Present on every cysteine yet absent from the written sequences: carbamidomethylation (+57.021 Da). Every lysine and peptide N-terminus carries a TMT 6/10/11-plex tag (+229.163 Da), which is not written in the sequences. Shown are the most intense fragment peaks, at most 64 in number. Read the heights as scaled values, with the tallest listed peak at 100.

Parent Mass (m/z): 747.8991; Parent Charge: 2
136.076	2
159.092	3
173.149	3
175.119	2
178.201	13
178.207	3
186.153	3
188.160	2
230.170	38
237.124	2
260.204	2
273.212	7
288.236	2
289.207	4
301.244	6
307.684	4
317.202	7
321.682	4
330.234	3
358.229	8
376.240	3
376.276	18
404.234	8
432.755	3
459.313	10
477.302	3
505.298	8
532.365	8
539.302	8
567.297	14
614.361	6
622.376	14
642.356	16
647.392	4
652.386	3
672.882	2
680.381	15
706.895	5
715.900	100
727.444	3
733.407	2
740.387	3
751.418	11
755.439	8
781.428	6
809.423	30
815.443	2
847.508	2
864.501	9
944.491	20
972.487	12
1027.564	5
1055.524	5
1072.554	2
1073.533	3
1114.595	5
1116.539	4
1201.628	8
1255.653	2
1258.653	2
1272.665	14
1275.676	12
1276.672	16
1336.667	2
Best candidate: SSYLEYM(ox)K
Conf.: very high
Modifications: oxidation on M7
Elemental formula: C62[13C]8H109N11[15N]2O20S
Calculated monoisotopic mass: 1493.7842 Da
Matched intensity: 64%
Bond coverage: 7 of 7
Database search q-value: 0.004
Protein match: Catechol O-methyltransferase (Comt, O88587)
Position in protein: 238-245
Observed mass: 1493.784 Da
Cleavage: one end was not made by the enzyme
Residues the ladder does not order: none
Peak annotations: 376.276 (y1), 317.202 (b1), 404.234 (b2), 567.297 (b3), 680.381 (b4), 809.423 (b5), 972.487 (b6), 459.313 (y2-CH4SO), 505.298 (y2-H2O), 622.376 (y3-CH4SO), 751.418 (y4-CH4SO), 864.501 (y5-CH4SO), 1027.564 (y6-CH4SO), 1114.595 (y7-CH4SO), 1055.524 (b7-CH4SO), 289.207 (a1), 376.240 (a2), 539.302 (a3), 652.386 (a4), 781.428 (a5), 944.491 (a6), 715.900 (p-CH4SO²⁺), 136.076 (imm. Y), 230.170 (cleaved tag)

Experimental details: Species sampled: Mus musculus. Sample conditions: run type: fraction series; material: liver; genotype: Hlcs floxed; time: 24 h fasted; tmt mix: eGFP-injected control and iCre-injected Hlcs liver knockout; fraction: 4. The peptides come from proteins digested with trypsin. Recorded with HCD fragmentation (instrument: Orbitrap Fusion Lumos).